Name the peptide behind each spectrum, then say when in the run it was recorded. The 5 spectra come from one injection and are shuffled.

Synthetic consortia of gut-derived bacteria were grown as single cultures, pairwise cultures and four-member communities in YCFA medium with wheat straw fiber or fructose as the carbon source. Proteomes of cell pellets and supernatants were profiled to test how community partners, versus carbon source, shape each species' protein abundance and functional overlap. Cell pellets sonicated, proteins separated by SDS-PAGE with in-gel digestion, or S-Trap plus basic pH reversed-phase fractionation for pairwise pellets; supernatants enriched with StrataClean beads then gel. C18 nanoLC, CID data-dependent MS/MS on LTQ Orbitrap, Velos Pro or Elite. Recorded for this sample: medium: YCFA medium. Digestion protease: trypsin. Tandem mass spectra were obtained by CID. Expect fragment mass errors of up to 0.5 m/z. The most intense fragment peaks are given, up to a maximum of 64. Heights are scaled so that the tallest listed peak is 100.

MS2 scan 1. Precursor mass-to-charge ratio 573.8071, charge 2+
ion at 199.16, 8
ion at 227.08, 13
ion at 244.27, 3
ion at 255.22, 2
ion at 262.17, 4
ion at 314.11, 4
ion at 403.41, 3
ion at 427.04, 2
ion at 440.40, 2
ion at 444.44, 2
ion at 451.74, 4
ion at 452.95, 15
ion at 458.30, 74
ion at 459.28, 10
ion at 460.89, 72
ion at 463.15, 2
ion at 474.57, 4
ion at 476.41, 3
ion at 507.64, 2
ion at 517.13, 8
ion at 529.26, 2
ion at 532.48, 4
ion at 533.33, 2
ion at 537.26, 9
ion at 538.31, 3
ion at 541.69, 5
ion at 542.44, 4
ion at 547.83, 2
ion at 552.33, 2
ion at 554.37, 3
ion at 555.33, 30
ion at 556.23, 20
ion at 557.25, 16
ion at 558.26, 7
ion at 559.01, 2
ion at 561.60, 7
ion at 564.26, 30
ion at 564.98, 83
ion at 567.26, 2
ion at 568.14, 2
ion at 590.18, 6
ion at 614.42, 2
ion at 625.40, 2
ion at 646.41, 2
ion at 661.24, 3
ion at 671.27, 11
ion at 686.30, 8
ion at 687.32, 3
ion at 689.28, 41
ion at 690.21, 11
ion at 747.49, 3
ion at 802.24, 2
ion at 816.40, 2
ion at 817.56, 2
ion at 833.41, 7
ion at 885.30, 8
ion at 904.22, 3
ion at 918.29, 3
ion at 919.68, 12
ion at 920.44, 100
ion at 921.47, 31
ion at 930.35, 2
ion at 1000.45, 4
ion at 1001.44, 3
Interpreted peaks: y8 920.44, precursor-H2O++ 564.98, y4 458.30, y8++ 460.89, b6 689.28, y8 isotope 921.47, b2 227.08, b6 isotope 690.21, b6-H2O 671.27, y4 isotope 459.28, a2 199.16, y6 686.30, b8 885.30, y7 833.41, b5 590.18, b9 1000.45, b3 314.11, y2 262.17, y6 isotope 687.32, a6 661.24, b9 isotope 1001.44, y7-NH3 816.40
Interpretation: IISM[Oxidation]EVPVDK - 0.99
Eluted at 33.2 min

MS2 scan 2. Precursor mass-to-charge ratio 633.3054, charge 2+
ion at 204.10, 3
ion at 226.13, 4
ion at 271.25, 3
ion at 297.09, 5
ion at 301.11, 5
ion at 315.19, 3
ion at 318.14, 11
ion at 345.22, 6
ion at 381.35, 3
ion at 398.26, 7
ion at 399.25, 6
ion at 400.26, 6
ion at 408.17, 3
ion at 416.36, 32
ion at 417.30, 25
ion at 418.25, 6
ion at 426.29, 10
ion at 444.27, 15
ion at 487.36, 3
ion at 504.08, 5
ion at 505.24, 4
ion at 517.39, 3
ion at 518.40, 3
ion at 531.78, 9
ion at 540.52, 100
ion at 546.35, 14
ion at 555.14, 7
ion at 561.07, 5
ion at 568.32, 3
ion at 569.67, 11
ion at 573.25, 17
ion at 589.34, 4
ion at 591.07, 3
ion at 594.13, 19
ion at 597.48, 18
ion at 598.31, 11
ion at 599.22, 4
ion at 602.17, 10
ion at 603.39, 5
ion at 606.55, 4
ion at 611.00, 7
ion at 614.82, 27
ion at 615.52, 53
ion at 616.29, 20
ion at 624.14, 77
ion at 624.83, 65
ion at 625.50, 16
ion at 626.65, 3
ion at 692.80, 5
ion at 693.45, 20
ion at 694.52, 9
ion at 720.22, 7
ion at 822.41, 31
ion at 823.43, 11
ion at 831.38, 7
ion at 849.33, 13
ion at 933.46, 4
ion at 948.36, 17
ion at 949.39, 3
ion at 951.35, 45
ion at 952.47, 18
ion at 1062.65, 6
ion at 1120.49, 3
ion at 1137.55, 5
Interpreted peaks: y9++ 540.52, precursor-H2O++ 624.14, y8 951.35, a4 or b7-H2O++ 416.36, y7 822.41, y6 693.45, y8 isotope 952.47, b8 948.36, b5 573.25, b4 444.27, y5 546.35, b7 849.33, y7 isotope 823.43, y3 318.14, b4-H2O 426.29, y6 isotope 694.52, b6 720.22, b7-H2O 831.38, b5-H2O 555.14, b3-H2O 297.09, y3-NH3 301.11, y8-H2O 933.46, y2 204.10, b3 315.19, b8 isotope 949.39
Interpretation: ADKEEFEVNGK - 0.99
Eluted at 23.0 min

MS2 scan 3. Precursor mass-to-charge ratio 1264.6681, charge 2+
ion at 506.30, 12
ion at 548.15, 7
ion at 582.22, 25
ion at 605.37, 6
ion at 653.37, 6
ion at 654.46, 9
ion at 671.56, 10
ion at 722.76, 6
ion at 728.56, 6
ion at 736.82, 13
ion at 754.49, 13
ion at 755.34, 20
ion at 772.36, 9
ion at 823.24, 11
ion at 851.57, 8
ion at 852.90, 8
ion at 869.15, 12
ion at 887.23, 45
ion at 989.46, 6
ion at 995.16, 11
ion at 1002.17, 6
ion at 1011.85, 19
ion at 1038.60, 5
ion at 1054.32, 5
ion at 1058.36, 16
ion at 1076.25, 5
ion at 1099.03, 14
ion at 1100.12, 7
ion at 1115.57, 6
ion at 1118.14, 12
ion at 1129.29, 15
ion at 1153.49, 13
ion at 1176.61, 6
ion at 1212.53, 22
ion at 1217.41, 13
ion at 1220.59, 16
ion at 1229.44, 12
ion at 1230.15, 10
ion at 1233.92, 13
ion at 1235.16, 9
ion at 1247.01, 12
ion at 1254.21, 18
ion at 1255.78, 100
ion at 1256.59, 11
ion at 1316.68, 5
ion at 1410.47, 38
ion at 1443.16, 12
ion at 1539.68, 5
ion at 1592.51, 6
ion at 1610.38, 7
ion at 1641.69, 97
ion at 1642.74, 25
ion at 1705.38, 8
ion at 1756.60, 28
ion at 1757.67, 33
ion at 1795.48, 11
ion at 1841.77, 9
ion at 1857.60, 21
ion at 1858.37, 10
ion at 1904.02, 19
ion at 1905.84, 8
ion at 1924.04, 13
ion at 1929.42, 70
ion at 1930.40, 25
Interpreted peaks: precursor-H2O++ 1255.78, y15 1641.69, b9 887.23, b14 1410.47, y16 isotope 1757.67, y16 1756.60, y15 isotope 1642.74, b6-H2O 582.22, b12 1212.53, y17 1857.60, b8-NH3 755.34, y21++ 1129.29, b19 1924.04, y11 1217.41, y10 1118.14, b9-H2O 869.15, y4 506.30, b8 772.36, b19-H2O 1905.84, b7-H2O 653.37, y5 605.37, y22-H2O++ 1176.61, b16-H2O 1592.51, y9 989.46, y12 1316.68, b15 1539.68
Interpretation: TGLNTIATDPDLVVEAALEVMDIK - 0.99
Eluted at 77.6 min

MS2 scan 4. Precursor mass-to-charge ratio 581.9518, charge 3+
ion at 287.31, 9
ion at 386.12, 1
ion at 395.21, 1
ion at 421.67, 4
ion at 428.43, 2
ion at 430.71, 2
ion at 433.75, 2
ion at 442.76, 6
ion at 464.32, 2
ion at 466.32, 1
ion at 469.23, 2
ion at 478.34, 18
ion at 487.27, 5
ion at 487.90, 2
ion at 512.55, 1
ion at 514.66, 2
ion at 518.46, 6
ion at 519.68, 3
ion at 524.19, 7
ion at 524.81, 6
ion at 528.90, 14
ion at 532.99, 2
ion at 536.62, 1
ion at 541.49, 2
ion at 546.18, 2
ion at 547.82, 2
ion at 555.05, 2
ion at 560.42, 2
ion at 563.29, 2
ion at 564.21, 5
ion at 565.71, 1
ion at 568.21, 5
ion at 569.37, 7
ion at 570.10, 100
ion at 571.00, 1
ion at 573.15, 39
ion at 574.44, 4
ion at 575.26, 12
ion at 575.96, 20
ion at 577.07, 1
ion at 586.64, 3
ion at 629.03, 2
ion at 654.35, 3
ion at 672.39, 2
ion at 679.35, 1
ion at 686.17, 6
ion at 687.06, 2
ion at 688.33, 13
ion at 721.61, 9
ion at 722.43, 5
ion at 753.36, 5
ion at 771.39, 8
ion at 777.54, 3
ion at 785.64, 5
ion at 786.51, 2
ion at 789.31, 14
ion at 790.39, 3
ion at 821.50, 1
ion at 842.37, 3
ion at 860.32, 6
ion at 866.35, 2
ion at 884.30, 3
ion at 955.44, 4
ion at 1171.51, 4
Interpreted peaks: y5 573.15, precursor-H2O+++ 575.96, b9++ or y9-H2O++ 478.34, y7 789.31, b10++ 528.90, y6 688.33, y5++ 287.31, b7 771.39, b8++ 442.76, y8 860.32, y9++ 487.27, b7-H2O 753.36, y8-H2O++ 421.67, b11 1171.51, b6-H2O 654.35, y8-H2O 842.37, y7 isotope 790.39, y8++ 430.71
Interpretation: EKDADIVLATDPDADR - 0.99
Eluted at 44.6 min

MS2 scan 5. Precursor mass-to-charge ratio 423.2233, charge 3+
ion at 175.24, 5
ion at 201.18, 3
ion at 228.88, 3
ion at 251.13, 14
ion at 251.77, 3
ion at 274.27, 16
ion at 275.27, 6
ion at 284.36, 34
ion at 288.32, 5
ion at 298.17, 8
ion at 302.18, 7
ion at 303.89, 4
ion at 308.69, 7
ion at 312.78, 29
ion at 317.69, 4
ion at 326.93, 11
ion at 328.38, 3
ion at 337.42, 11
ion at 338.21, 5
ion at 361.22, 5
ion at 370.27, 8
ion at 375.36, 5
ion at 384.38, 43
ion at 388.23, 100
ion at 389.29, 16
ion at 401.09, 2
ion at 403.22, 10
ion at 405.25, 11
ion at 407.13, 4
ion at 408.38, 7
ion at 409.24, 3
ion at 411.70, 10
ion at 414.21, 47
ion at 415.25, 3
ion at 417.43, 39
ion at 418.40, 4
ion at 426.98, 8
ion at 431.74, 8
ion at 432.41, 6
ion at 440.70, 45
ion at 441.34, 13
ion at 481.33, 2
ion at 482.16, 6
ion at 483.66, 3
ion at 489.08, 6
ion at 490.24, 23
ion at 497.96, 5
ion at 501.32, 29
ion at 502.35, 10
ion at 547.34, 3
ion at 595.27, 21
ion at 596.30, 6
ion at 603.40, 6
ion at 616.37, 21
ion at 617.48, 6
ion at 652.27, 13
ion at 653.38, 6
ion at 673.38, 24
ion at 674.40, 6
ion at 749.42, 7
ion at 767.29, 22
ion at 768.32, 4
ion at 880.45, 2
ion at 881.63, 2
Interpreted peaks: y3 388.23, b8++ 440.70, b7++ 384.38, precursor-H2O+++ 417.43, y4 501.32, y6 673.38, b7 767.29, y5 616.37, b5 595.27, y2 274.27, y3 isotope 389.29, y4++ 251.13, b6 652.27, b6++ 326.93, y6++ 337.42, y4 isotope 502.35, b8-H2O++ 431.74, b5++ 298.17, y3-H2O 370.27, y5++ 308.69, b4 482.16, b6 isotope 653.38, y5 isotope 617.48, y6 isotope 674.40, b5 isotope 596.30, y1 175.24, b7 isotope 768.32, b8 880.45
Interpretation: GTHWIGDINVR - 0.99
Eluted at 44.1 min